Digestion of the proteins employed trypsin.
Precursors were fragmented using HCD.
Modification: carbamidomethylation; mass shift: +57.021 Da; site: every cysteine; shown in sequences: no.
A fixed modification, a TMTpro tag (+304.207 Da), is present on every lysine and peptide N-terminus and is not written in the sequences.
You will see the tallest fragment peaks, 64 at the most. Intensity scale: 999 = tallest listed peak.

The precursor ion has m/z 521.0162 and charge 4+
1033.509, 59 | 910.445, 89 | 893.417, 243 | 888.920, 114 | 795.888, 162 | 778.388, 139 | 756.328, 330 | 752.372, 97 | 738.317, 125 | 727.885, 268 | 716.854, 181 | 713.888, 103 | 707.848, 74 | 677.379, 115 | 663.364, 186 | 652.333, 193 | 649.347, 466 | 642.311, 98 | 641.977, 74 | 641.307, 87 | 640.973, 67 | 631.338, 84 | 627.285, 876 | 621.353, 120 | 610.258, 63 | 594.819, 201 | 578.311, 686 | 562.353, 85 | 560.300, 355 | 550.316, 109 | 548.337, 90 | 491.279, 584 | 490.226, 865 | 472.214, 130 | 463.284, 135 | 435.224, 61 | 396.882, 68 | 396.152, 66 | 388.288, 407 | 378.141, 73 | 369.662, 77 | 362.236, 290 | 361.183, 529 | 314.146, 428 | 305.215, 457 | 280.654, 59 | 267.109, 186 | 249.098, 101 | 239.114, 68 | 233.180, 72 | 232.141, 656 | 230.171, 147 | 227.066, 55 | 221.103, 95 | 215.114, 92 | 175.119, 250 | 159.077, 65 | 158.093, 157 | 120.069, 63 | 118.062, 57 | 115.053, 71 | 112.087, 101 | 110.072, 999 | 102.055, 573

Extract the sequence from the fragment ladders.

Precursor (4+) at m/z 521.0162: neutral mass 2080.036 Da.

y-ion ladder, read starting at the C-terminus, from H2O plus a proton (19.018):
y1 175.119: +156.101 = R
y2 232.141: +57.022 = G
y3 361.183: +129.042 = E
y4 490.226: +129.043 = E
y5 627.285: +137.059 = H
y6 756.328: +129.043 = E
The whole peptide (MH+) lies 1324.71 above the last y ion, matching residues not identified by this step

Series: b; read from: N-terminus; start: a proton (1.007):
b1 362.236: +361.229 = G with the terminal +304.21
b2 491.279: +129.043 = E
b3 578.311: +87.032 = S
b4 649.347: +71.036 = A
b5 778.388: +129.041 = E
b6 893.417: +115.029 = D

From b 893.417, y 756.328 and the neutral mass: 432.31 = K(+304.21)

Sequence matched: GESAEDKEHEEGR (theoretical mass 2080.032 Da).

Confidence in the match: 99%
Identified fragments:
102.055: imm(E)
110.072: imm(H)
112.087: imm(R-NH3)
158.093: y_1-NH3
159.077: internal SA
175.119: y_1
215.114: y_2-NH3
232.141: y_2
239.114: internal EH-CO
249.098: internal EH-H2O
267.109: internal EH
305.215: tag ion
314.146: y_5 2+
361.183: y_3
362.236: b_1
369.662: y_6-H2O 2+
378.141: internal EHE-H2O
396.152: internal EHE
396.882: y_7 3+
435.224: y_8 3+
463.284: a_2
472.214: y_4-H2O
490.226: y_4
491.279: b_2
548.337: internal DK
550.316: a_3
560.300: b_3-H2O
562.353: internal KE
578.311: b_3
594.819: y_7 2+
610.258: y_5-NH3
621.353: a_4
627.285: y_5
631.338: b_4-H2O
649.347: b_4
652.333: y_8 2+
663.364: b_7 2+
677.379: internal EDK
707.848: y_9-H2O 2+
716.854: y_9 2+
727.885: b_8 2+
738.317: y_6-H2O
752.372: y_10 2+
756.328: y_6
778.388: b_5
795.888: y_11 2+
893.417: b_6